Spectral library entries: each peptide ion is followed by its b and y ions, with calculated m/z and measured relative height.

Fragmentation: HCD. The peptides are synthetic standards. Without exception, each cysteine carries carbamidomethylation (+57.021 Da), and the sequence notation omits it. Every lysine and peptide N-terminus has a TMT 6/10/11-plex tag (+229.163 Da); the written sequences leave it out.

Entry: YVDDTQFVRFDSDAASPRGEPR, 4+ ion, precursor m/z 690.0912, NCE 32
x: 175.119, i: 0.08, assignment: y1
x: 272.172, i: 1.00, assignment: y2
x: 356.198, i: 0.01, assignment: y6^2
x: 393.234, i: 0.03, assignment: b1
x: 458.236, i: 0.02, assignment: y4
x: 470.752, i: 0.36, assignment: y9^2
x: 492.302, i: 0.02, assignment: b2
x: 571.781, i: 0.06, assignment: y11^2
x: 607.329, i: 0.06, assignment: b3
x: 629.295, i: 0.02, assignment: y12^2
x: 677.354, i: 0.02, assignment: b9^2
x: 679.336, i: 0.21, assignment: y18^3
x: 702.829, i: 0.03, assignment: y13^2
x: 717.679, i: 0.05, assignment: y19^3
x: 722.356, i: 0.12, assignment: b4
x: 786.383, i: 0.02, assignment: b19^3
x: 789.044, i: 0.01, assignment: y21^3
x: 808.401, i: 0.04, assignment: b11^2
x: 823.404, i: 0.02, assignment: b5
x: 829.398, i: 0.37, assignment: b20^3
x: 861.749, i: 0.01, assignment: b21^3
x: 909.431, i: 0.13, assignment: b13^2
x: 944.949, i: 0.02, assignment: b14^2
x: 951.462, i: 0.02, assignment: b6
x: 980.468, i: 0.02, assignment: b15^2

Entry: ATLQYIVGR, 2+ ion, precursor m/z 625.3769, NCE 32
x: 175.119, i: 0.48, assignment: y1
x: 232.140, i: 0.10, assignment: y2
x: 301.207, i: 0.24, assignment: b1
x: 331.209, i: 0.07, assignment: y3
x: 402.255, i: 0.17, assignment: b2
x: 444.293, i: 0.05, assignment: y4
x: 515.339, i: 0.22, assignment: b3
x: 607.356, i: 0.14, assignment: y5
x: 643.398, i: 0.69, assignment: b4
x: 735.415, i: 0.15, assignment: y6
x: 806.461, i: 1.00, assignment: b5
x: 848.499, i: 0.25, assignment: y7
x: 919.545, i: 0.59, assignment: b6
x: 949.547, i: 0.61, assignment: y8
x: 1018.613, i: 0.24, assignment: b7

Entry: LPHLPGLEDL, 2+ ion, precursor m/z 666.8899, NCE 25
x: 247.129, i: 0.02, assignment: y2
x: 343.254, i: 0.13, assignment: b1
x: 376.171, i: 0.01, assignment: y3
x: 394.255, i: 0.02, assignment: b5^2
x: 422.766, i: 0.07, assignment: b6^2
x: 479.308, i: 0.24, assignment: b7^2
x: 543.829, i: 0.51, assignment: b8^2
x: 577.366, i: 0.26, assignment: b3
x: 601.343, i: 0.64, assignment: b9^2
x: 643.330, i: 0.99, assignment: y6
x: 690.450, i: 1.00, assignment: b4
x: 756.414, i: 0.13, assignment: y7
x: 844.524, i: 0.01, assignment: b6
x: 957.608, i: 0.03, assignment: b7
x: 990.525, i: 0.03, assignment: y9
x: 1086.651, i: 0.01, assignment: b8